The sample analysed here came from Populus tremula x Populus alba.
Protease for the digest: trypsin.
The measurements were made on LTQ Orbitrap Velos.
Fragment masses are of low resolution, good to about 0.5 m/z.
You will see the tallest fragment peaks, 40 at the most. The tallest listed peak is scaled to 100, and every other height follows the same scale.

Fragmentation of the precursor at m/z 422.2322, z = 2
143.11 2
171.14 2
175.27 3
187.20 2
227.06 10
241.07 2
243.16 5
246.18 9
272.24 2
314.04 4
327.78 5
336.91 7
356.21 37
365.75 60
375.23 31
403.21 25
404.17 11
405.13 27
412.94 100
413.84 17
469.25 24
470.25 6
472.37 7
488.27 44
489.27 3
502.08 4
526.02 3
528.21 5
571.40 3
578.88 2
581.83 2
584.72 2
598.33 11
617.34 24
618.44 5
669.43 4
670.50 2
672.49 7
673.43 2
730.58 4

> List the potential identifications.
1. [Acetyl]-ALEIEAR [0.99]

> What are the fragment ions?
175.27 is y1, 246.18 is y2, 375.23 is y3, 488.27 is y4, 617.34 is y5, 730.58 is y6, 365.75 is y6(2+), 227.06 is b2, 356.21 is b3, 469.25 is b4, 598.33 is b5, 669.43 is b6, 412.94 is p-18(2+), 489.27 is y4 13C, 618.44 is y5 13C, 670.50 is b6 13C

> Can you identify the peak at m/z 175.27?
You are looking at y1 at m/z 175.27, which corresponds to the last residue (R), charge 1+.

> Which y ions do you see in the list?
y1, y2, y3, y4, y5 and y6.

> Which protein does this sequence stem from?
WD40 repeat-containing protein SMU1 (POPTR_011G156900, B9I0X0, Populus trichocarpa), residues 2 to 8 (not unique: other genes encoding it, 1).